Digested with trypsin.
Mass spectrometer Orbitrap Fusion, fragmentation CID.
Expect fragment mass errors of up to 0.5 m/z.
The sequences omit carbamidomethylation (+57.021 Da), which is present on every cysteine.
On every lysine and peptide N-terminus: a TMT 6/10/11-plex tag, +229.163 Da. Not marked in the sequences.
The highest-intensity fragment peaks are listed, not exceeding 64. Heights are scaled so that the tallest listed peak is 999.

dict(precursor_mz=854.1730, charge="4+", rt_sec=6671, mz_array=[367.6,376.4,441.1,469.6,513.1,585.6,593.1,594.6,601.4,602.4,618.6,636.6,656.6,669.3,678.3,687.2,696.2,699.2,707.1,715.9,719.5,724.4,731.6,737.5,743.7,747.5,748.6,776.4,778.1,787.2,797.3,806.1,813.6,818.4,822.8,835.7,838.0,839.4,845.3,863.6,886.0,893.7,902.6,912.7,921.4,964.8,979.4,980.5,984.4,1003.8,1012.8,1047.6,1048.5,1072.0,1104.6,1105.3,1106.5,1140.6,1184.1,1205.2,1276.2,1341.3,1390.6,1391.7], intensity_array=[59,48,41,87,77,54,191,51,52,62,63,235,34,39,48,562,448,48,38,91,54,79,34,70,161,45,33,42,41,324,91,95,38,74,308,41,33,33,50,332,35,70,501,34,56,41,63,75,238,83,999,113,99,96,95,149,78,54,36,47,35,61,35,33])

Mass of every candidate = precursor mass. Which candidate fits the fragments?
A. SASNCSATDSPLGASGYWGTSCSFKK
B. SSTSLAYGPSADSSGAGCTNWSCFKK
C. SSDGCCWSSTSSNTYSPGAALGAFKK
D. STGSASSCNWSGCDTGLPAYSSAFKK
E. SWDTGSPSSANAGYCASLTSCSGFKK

E, namely SWDTGSPSSANAGYCASLTSCSGFKK.

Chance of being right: 0.99
Labelled peaks: 1012.8 = y14++ | 687.2 = y8++ | 902.6 = y12++ | 863.6 = b6 or y3-NH3 | 787.2 = y10++ | 822.8 = y11++ | 984.4 = y13++ | 636.6 = y7++ | 593.1 = y6++ | 743.7 = y9++ | 1105.3 = y16++ | 1047.6 = b8 | 1072.0 = b19++ | 806.1 = b14++ | 797.3 = b14-H2O++ or b14-NH3++ | 469.6 = y4++ | 1003.8 = y14-H2O++ | 724.4 = b13++ | 1341.3 = b24++ | 921.4 = b16++ | 719.5 = b4 | 1140.6 = y17++ | 376.4 = y1 | 776.4 = b5 | 1184.1 = y18++ | 1390.6 = b12 | 1276.2 = y20++ | 886.0 = b15++ | 1391.7 = b12 isotope